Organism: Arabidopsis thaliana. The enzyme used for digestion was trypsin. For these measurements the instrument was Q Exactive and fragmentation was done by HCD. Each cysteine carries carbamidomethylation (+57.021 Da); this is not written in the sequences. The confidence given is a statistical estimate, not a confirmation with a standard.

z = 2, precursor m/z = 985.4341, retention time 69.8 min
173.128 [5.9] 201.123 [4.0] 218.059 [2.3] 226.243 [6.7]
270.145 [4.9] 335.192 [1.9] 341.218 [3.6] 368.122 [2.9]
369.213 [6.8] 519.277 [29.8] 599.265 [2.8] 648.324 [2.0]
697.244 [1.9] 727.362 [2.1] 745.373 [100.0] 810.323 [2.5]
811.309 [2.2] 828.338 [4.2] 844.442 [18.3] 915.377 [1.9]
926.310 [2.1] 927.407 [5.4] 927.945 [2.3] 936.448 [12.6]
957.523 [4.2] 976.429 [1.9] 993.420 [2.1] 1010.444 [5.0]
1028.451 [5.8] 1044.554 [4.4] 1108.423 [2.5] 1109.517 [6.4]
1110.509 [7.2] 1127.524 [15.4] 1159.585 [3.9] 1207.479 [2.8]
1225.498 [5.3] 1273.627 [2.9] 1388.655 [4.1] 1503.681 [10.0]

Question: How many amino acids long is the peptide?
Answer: 18 residues in total.

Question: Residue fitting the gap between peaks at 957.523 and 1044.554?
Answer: The gap is 87.031, which matches serine (S), residue mass 87.032.

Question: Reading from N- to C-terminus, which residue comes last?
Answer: Lysine [K].

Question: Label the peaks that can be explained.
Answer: 173.128 -> a2, 201.123 -> b2, 270.145 -> b3-H3PO4, 335.192 -> y3, 368.122 -> b3, 369.213 -> b4-H3PO4, 519.277 -> y5, 599.265 -> b6-H3PO4, 648.324 -> y6, 697.244 -> b6, 727.362 -> y7-H2O, 745.373 -> y7, 828.338 -> b8-H3PO4, 844.442 -> y8, 915.377 -> b9-H3PO4, 926.310 -> b8, 936.448 -> precursor-H3PO4^2, 957.523 -> y9, 976.429 -> precursor-H2O^2, 1028.451 -> b10-H3PO4, 1044.554 -> y10, 1108.423 -> b10-H2O, 1127.524 -> b11-H3PO4, 1159.585 -> y11, 1207.479 -> b11-H2O, 1225.498 -> b11, 1273.627 -> y12, 1388.655 -> y13, 1503.681 -> y14

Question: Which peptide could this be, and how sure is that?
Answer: {"TVS(ph)VDDNDSLVPEPSSTK": "probable, 95%"}

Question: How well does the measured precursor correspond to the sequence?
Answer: Taking 985.4355 as the calculated m/z, the error equals -1.5 ppm.